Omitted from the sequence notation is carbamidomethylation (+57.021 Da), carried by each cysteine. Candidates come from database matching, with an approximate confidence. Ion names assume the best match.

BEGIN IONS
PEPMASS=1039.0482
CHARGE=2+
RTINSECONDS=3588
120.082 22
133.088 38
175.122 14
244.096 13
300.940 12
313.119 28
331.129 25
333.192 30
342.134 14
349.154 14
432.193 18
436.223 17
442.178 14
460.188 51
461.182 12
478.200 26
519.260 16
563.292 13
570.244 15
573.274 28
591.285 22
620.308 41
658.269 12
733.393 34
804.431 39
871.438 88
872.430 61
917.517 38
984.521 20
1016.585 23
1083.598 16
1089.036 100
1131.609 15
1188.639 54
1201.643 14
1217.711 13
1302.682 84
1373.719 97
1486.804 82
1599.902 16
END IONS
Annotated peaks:
  175.122 y1 +R
  333.192 y3 +SA
  519.260 y5 +AD
  620.308 y6 +T
  733.393 y7 +L
  804.431 y8 +A
  917.517 y9 +L
  1016.585 y10 +V
  1131.609 y11 +D
  1188.639 y12 +G
  1302.682 y13 +N
  1373.719 y14 +A
  1486.804 y15 +L
  1599.902 y16 +I
  244.096 b2 +EN
  331.129 b3 +S
  478.200 b4 +F
  591.285 b5 +I
  313.119 b3-H2O
  460.188 b4-H2O
  573.274 b5-H2O
  871.438 b8-H2O
  872.430 b8-NH3
  563.292 a5
  349.154 int(NSF)
  120.082 imm F
Best hit: ENSFILANGDVLALTADSAR
Posterior probability: 0.99
Modified residues: none | Formula: C89H145N25O32 | Error: +15.9 ppm | Share of listed intensity explained: 75% | Bond coverage: 16 of 19 | Protein's organism: Carnobacterium divergens | Order not fixed by the main ion series: E1-N2, A16-D17, S18-A19

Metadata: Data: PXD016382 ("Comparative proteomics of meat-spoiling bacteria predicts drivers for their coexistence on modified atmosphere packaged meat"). Recorded for this sample: material: bacterial cells; medium: meat simulation medium; time: exponential growth phase. The peptides result from digestion with trypsin. The instrument was Q Exactive HF-X, and the fragmentation method was HCD.